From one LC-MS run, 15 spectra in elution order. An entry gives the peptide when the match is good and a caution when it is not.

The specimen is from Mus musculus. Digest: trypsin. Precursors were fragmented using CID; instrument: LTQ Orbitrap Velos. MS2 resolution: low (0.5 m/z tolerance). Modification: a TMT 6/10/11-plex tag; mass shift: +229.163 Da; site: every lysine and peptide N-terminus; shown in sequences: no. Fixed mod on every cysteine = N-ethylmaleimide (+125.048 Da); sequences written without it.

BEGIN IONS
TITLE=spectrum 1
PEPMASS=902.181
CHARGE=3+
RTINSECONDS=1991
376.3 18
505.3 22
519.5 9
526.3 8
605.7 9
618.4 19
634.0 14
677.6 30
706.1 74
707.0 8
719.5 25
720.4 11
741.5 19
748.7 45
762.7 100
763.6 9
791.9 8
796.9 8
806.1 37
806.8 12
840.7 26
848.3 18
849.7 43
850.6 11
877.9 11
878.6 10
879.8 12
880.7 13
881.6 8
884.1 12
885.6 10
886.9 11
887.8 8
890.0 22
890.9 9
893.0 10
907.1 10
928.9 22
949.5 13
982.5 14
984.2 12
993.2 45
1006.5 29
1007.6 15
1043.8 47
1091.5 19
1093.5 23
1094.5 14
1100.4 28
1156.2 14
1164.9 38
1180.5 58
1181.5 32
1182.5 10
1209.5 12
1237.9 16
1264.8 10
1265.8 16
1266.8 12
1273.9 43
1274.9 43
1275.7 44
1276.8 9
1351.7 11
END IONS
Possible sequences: {"GPKPGGLGSGSGISSGTETLEK isolated at M+1": 0.99}
Annotation:
376.3: y1+
505.3: y2+
618.4: y3+
719.5: y4+
949.5: y6+
1006.5: y7+
1093.5: y8+
1180.5: y9+
741.5: b3+
634.0: b10++
677.6: b11++
706.1: b12++
762.7: b13++
806.1: b14++
849.7: b15++
877.9: b16++
993.2: b18++
1043.8: b19++
1100.4: b20++
1164.9: b21++
1275.7: y10-H2O+
796.9: b14-H2O++
840.7: b15-H2O++
984.2: b18-H2O++
720.4: y4+ iso1
1007.6: y7+ iso1
1094.5: y8+ iso1
1181.5: y9+ iso1
1276.8: y10-H2O+ iso1

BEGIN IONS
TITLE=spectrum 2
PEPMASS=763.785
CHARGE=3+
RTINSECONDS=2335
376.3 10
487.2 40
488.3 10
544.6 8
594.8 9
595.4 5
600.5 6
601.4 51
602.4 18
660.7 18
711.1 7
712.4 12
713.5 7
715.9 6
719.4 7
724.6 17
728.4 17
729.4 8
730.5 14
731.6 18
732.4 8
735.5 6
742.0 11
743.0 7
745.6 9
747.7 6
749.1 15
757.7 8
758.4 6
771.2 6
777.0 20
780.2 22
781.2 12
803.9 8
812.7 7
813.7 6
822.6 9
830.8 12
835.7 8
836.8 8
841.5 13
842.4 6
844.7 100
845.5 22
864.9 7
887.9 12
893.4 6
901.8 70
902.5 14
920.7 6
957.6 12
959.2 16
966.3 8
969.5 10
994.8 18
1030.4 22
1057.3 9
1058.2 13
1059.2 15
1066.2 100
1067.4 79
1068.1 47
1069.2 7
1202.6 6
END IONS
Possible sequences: {"AADLQIQMTKEPQK isolated at M+1": 0.95}
Annotation:
376.3: y1+
601.4: y3+
730.5: y4+
660.7: y7++
724.6: y8++
901.8: y11++
959.2: y12++
994.8: y13++
487.2: b3+
600.5: b4+
728.4: b5+
841.5: b6+
969.5: b7+
780.2: b10++
844.7: b11++
712.4: y4-H2O+
488.3: b3+ iso1
602.4: y3+ iso1
713.5: y4-H2O+ iso1
729.4: b5+ iso1
842.4: b6+ iso1

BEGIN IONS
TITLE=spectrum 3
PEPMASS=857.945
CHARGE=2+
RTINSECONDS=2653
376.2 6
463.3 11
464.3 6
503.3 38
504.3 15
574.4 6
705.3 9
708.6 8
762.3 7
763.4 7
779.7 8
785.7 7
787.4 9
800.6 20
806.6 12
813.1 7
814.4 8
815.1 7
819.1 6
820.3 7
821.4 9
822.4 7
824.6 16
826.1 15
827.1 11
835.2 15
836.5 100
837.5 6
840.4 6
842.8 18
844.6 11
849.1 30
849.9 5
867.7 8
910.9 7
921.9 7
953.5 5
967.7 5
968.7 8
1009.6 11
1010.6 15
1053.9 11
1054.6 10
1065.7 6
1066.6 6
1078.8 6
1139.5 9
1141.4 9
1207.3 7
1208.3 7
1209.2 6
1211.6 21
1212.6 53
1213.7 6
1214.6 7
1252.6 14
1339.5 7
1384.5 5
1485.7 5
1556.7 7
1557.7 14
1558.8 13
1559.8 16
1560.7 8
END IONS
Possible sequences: {"TGDAMGMN[Deamidated]MISK": 0.75, "something else": 0.25}
Annotation:
376.2: y1+
463.3: y2+
822.4: y5+
953.5: y6+
1010.6: y7+
1212.6: y9+
1384.5: y11+
503.3: b3+
574.4: b4+
705.3: b5+
762.3: b6+
1139.5: b9+
1252.6: b10+
1339.5: b11+
849.1: precursor-H2O++
504.3: b3+ iso1
1213.7: y9+ iso1

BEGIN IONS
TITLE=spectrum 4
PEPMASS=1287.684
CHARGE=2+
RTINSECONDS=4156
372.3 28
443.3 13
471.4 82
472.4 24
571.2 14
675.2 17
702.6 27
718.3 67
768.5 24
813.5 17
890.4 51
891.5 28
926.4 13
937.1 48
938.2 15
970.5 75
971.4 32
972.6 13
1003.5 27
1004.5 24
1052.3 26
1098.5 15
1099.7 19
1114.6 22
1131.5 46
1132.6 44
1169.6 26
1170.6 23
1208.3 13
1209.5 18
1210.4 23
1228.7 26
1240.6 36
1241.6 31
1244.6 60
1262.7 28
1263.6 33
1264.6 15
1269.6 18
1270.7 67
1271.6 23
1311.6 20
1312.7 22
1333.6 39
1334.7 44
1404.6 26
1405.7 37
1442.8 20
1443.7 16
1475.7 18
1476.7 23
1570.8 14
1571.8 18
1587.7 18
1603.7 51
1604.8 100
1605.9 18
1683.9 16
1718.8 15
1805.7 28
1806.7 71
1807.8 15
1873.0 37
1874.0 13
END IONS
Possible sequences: {"AAVPTVSDQAAAMQLSQCAK isolated at M+1": 0.99}
Annotation:
675.2: y3+
890.4: y5+
1003.5: y6+
1131.5: y7+
1262.7: y8+
1333.6: y9+
1404.6: y10+
1475.7: y11+
1603.7: y12+
1718.8: y13+
1805.7: y14+
1052.3: y17++
372.3: b2+
471.4: b3+
768.5: b6+
970.5: b8+
1098.5: b9+
1169.6: b10+
1240.6: b11+
1311.6: b12+
1442.8: b13+
1570.8: b14+
1683.9: b15+
1114.6: y7-NH3+
443.3: a3+
472.4: b3+ iso1
891.5: y5+ iso1
971.4: b8+ iso1
1170.6: b10+ iso1
1241.6: b11+ iso1
1443.7: b13+ iso1

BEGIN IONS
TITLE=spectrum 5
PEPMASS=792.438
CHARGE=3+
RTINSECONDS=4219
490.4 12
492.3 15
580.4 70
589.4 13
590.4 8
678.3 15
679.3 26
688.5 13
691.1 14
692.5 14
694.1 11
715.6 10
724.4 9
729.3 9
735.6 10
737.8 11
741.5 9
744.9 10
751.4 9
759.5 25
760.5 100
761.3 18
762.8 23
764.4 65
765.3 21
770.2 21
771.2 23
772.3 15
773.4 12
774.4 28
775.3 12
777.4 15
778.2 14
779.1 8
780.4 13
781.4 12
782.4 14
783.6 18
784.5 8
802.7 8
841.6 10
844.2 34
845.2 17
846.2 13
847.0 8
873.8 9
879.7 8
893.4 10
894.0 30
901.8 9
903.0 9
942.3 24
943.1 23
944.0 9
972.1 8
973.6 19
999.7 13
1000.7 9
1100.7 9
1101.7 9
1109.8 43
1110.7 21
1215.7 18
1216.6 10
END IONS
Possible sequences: {"FDAERPVDCSVIVVNK isolated at M+1": 0.99}
Annotation:
490.4: y2+
589.4: y3+
688.5: y4+
1215.7: y8+
715.6: y10++
942.3: y14++
999.7: y15++
492.3: b2+
580.4: b8++
737.8: b10++
844.2: b12++
893.4: b13++
783.6: y5-H2O+
1216.6: y8+ iso1

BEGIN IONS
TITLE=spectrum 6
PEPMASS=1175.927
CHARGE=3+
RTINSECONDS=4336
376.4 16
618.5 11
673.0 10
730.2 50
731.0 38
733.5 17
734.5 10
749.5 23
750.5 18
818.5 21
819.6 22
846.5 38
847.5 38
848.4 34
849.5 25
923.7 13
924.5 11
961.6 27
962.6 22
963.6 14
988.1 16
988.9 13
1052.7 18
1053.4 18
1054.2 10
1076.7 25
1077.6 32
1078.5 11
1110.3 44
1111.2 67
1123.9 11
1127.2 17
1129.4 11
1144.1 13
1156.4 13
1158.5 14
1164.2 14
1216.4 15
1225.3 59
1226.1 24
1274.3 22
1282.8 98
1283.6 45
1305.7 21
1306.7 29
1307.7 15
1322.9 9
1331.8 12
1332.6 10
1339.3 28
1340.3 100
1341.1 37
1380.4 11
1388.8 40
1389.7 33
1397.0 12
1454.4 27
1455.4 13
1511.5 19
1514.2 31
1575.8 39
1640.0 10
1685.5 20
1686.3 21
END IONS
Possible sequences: {"RIPHIPGTLEDEEEEEDN[Deamidated]DDIVMLEK isolated at M+1": 0.90}
Annotation:
376.4: y1+
618.5: y3+
749.5: y4+
961.6: y6+
1076.7: y7+
1306.7: y9+
1156.4: y17++
1340.3: y21++
1397.0: y22++
733.5: b4+
846.5: b5+
730.2: b11++
923.7: b14++
988.1: b15++
1052.7: b16++
1110.3: b17++
1225.3: b19++
1282.8: b20++
1339.3: b21++
1388.8: b22++
1454.4: b23++
734.5: b4+ iso1
1307.7: y9+ iso1

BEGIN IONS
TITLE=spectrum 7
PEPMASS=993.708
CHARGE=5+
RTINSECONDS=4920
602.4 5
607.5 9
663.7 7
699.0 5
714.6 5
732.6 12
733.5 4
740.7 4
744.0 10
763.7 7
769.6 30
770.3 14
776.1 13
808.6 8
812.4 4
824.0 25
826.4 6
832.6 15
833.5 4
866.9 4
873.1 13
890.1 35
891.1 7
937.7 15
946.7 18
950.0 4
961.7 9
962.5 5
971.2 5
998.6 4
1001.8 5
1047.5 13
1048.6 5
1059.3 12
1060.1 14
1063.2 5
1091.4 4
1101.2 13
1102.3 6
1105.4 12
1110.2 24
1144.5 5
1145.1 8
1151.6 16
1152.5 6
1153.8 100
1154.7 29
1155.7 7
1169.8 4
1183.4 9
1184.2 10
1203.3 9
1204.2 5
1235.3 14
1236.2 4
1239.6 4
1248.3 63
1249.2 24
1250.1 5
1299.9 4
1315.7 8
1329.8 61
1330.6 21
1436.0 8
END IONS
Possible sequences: {"DQEPIGEMKEEEEDTFEYPDTTIDLSHLQSQRPLQK isolated at M+1": 0.99}
Annotation:
714.6: y4+
607.5: y8++
732.6: y10++
776.1: y11++
832.6: y12++
890.1: y13++
946.7: y14++
1047.5: y16++
1105.4: y17++
1153.8: y18++
769.6: y18+++
1235.3: y19++
824.0: y19+++
1299.9: y20++
602.4: b3+
812.4: b5+
744.0: b9++
808.6: b10++
873.1: b11++
937.7: b12++
1110.2: b15++
1248.3: b17++
1329.8: b18++

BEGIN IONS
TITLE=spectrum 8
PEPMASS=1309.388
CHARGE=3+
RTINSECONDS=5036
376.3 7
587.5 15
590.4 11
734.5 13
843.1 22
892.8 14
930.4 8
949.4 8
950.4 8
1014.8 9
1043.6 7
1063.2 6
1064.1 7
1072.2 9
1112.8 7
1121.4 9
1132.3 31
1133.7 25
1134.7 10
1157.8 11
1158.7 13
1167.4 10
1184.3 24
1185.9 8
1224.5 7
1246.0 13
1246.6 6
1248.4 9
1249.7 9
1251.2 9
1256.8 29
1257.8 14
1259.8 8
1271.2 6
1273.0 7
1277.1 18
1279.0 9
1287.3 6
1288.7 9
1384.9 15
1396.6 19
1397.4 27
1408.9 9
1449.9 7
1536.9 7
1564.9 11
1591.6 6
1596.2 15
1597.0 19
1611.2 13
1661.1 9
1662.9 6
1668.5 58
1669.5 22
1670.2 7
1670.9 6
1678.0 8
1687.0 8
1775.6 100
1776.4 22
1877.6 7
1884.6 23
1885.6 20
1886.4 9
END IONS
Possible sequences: {"KFPVLN[Deamidated]PATEEVICHVEEGDKADVDK isolated at M+1": 0.45, "KFPVLNPATEEVICHVEEGDKADVDK isolated at M+2": 0.40}
Annotation for the first candidate:
376.3: y1+
590.4: y3+
1133.7: y6+
1662.9: y11+
1014.8: y13++
1249.7: y17++
1596.2: y24++
1670.2: y25++
587.5: b1+
734.5: b2+
930.4: b4+
1043.6: b5+
1158.7: b6+
949.4: b13++
1132.3: b15++
1246.0: b17++
1396.6: b20++
1611.2: b22++
1668.5: b23++
1775.6: b25++
1184.3: b25+++
1288.7: y8-NH3+
1661.1: y25-H2O++
1134.7: y6+ iso1

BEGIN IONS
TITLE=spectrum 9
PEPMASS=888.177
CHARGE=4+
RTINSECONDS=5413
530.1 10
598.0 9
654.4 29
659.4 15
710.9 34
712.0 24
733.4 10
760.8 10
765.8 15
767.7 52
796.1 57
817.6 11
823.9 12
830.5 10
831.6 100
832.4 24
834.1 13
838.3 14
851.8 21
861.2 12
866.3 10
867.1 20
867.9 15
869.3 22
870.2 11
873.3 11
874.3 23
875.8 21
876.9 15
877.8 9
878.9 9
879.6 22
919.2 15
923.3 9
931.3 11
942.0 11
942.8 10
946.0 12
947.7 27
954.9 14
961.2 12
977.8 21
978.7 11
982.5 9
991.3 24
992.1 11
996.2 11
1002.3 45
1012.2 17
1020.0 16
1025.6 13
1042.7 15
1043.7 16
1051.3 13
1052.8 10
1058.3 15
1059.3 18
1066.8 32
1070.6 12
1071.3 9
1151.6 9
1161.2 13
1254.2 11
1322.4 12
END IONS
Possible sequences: {"ETM[Oxidation]CSSMNPIMAQCFDKSELSDK isolated at M+1": 0.20, "ETMCSSM[Oxidation]NPIMAQCFDKSELSDK isolated at M+1": 0.10, "ETMCSSMNPIM[Oxidation]AQCFDKSELSDK isolated at M+1": 0.05, "something else": 0.65}
Annotation for the first candidate:
942.0: y11++
977.8: y12++
834.1: b12++
1012.2: b14++

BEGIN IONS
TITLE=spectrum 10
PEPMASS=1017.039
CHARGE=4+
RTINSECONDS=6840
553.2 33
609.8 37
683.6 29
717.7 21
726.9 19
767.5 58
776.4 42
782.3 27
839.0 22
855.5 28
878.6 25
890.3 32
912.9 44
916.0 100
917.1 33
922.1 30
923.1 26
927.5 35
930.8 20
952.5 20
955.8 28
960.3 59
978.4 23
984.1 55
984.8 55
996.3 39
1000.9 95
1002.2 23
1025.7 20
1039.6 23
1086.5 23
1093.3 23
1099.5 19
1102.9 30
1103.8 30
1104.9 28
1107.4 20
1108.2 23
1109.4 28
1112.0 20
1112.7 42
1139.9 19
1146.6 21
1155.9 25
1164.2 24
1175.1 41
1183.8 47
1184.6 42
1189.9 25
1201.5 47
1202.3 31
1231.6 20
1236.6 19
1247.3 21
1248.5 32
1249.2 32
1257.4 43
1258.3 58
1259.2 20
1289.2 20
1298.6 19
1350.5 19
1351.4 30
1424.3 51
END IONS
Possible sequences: {"AVIGDHGD[Dehydrated]EIFSVFGSPFLKDGASEEETNLSK": 0.15, "AVIGD[Dehydrated]HGDEIFSVFGSPFLKDGASEEETNLSK": 0.15, "AVIGDHGDE[Dehydrated]IFSVFGSPFLKDGASEEETNLSK": 0.05, "something else": 0.65}
Annotation for the first candidate:
1112.0: y16++
1155.9: y17++
839.0: y19+++
1424.3: y22++
553.2: b9++
609.8: b10++
683.6: b11++
726.9: b12++
776.4: b13++
878.6: b15++
922.1: b16++
1164.2: b29+++

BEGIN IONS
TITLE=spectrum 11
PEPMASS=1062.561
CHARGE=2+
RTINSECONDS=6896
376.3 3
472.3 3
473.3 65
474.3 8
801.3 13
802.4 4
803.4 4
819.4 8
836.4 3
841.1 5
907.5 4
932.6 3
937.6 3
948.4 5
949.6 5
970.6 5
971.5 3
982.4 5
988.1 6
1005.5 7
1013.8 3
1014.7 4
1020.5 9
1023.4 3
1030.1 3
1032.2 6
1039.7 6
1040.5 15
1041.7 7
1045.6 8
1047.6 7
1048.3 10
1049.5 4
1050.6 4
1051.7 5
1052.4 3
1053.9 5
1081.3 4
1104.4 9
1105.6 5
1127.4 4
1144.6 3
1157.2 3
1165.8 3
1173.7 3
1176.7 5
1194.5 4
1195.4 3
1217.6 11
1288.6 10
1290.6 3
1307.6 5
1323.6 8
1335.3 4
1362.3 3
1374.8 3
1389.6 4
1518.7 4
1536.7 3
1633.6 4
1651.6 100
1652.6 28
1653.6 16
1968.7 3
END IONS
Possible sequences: {"VCEDFGVIATFDPK": 0.99}
Annotation:
376.3: y1+
473.3: y2+
836.4: y5+
907.5: y6+
1020.5: y7+
1176.7: y9+
1323.6: y10+
801.3: b4+
948.4: b5+
1005.5: b6+
1104.4: b7+
1217.6: b8+
1288.6: b9+
1389.6: b10+
1536.7: b11+
1651.6: b12+
819.4: y5-NH3+
1518.7: b11-H2O+
474.3: y2+ iso1
802.4: b4+ iso1
1105.6: b7+ iso1
1652.6: b12+ iso1

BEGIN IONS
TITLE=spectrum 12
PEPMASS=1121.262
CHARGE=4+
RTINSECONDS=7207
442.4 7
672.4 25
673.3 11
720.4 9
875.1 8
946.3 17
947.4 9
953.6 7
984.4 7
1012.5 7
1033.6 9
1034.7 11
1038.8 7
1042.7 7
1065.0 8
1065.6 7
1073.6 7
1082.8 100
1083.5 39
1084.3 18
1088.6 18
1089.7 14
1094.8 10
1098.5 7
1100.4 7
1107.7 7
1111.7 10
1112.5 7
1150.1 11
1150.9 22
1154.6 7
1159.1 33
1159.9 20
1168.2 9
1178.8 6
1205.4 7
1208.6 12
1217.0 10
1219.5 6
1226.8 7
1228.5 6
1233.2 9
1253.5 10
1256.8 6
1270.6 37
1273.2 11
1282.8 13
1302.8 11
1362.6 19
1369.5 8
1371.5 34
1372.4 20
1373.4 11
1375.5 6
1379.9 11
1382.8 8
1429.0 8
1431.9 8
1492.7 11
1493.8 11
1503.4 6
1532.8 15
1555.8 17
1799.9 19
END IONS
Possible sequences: {"DCFPYNNYPDSDDDTEAPPPYSPIGDDVQLLPTPSDR isolated at M+2": 0.60, "something else": 0.40}
Annotation:
672.4: y6+
1082.8: y20++
1233.2: y23++
720.4: b3+
1208.6: b7+
1371.5: b8+
1159.1: b17++
1107.7: y10-H2O+
1073.6: y20-H2O++
673.3: y6+ iso1
1372.4: b8+ iso1

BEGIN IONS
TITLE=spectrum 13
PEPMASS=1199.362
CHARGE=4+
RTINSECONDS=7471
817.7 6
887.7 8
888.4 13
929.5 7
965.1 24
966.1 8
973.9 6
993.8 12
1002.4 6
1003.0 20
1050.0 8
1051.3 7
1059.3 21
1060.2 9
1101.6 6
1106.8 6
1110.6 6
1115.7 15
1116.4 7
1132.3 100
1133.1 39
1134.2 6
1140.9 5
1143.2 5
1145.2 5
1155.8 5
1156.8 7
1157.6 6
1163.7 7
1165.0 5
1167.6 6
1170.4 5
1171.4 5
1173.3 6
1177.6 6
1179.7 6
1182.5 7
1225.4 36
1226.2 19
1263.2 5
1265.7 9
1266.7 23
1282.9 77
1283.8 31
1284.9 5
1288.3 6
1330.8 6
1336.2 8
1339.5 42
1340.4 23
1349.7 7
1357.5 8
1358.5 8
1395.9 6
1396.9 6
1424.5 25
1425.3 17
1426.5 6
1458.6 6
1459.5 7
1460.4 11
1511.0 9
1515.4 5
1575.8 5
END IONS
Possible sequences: {"QAIDDDCNQTGQMTAGLLDWPQGTFASQVTLEGDKVK isolated at M+1": 0.75, "QAIDDDCN[Deamidated]QTGQMTAGLLDWPQGTFASQVTLEGDKVK": 0.05, "Q[Deamidated]AIDDDCNQTGQMTAGLLDWPQGTFASQVTLEGDKVK": 0.05, "something else": 0.15}
Annotation for the first candidate:
1132.3: y17++
1225.4: y18++
1282.9: y19++
1339.5: y20++
1395.9: y21++
1424.5: y22++
887.7: b6+
1059.3: b17++
1115.7: b7+ or b18++

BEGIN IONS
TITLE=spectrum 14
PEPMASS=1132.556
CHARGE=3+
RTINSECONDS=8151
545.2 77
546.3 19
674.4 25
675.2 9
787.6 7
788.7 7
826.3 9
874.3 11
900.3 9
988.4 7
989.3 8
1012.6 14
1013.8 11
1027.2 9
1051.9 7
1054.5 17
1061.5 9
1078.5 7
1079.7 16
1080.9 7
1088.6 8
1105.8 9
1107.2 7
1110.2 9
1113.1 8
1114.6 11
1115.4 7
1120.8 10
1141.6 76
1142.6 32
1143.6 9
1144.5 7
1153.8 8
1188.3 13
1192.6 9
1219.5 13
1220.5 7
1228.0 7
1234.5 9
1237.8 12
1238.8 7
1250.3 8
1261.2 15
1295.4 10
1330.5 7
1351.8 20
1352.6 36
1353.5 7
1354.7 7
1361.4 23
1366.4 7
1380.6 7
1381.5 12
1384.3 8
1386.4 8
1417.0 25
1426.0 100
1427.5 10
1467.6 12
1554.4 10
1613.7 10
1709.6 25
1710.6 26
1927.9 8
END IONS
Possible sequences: {"IELLQDAEPLDFNAETFTDESLEPESGR isolated at M+1": 0.98}
Annotation:
545.2: y5+
674.4: y6+
787.6: y7+
874.3: y8+
1219.5: y11+
1366.4: y12+
1467.6: y13+
1228.0: y22++
826.3: b5+
1012.6: b7+
1141.6: b8+
1351.8: b10+
1613.7: b12+
900.3: b14++
1927.9: b15+
1088.6: b17++
1261.2: b20++
1361.4: b22++
1426.0: b23++
1352.6: b22-H2O++
546.3: y5+ iso1
675.2: y6+ iso1
1142.6: b8+ iso1
1220.5: y11+ iso1

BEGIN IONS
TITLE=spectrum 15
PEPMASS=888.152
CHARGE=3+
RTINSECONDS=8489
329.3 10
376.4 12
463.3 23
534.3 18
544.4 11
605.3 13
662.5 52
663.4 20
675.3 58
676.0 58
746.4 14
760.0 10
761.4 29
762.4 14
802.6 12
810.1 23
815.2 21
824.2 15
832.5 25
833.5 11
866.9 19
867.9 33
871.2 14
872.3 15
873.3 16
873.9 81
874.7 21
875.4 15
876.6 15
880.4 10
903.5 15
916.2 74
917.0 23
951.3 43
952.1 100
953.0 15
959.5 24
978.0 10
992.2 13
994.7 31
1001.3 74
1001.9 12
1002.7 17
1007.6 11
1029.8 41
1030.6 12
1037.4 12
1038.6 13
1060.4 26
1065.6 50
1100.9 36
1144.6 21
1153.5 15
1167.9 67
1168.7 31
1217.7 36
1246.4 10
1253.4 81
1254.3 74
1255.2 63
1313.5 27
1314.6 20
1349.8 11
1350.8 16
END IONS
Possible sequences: unassigned